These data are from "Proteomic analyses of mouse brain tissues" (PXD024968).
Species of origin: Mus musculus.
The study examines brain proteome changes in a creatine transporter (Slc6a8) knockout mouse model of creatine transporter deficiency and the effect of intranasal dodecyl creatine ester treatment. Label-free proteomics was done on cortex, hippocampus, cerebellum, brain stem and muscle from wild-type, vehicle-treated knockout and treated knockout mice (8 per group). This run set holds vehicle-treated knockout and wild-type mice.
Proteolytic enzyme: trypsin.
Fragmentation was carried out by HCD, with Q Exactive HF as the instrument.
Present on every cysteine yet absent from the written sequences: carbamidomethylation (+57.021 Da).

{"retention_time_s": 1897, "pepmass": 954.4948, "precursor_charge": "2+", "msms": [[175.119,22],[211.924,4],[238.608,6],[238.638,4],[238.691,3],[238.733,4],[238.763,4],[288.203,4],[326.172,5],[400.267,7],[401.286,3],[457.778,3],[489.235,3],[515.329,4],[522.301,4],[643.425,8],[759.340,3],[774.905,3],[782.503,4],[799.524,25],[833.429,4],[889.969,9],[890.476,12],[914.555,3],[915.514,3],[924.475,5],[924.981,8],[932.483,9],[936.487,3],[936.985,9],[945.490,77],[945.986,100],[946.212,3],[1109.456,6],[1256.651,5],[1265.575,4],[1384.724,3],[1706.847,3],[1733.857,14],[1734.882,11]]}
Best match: ELTYQTEEDRKNILR
Confidence: 0.50
Alternative assignments: ELTYQTEEDRKNLLR, probability 0.50
These differ only by I and L, which have the same mass.
Fragment assignments, taking the likeliest candidate: y1 175.119; y2 288.203; b3-18 326.172; y3 401.286; y7^2 457.778; b4-18 489.235; y4 515.329; y8^2 522.301; y5 643.425; y6-17 782.503; y6 799.524; y13^2 833.429; y14^2 889.969; y14^2 M+1 890.476; y7 914.555; p-18^2 945.490; p-17^2 945.986; b9 1109.456; y10-17 1256.651; b10 1265.575; y11-17 1384.724; b14 1733.857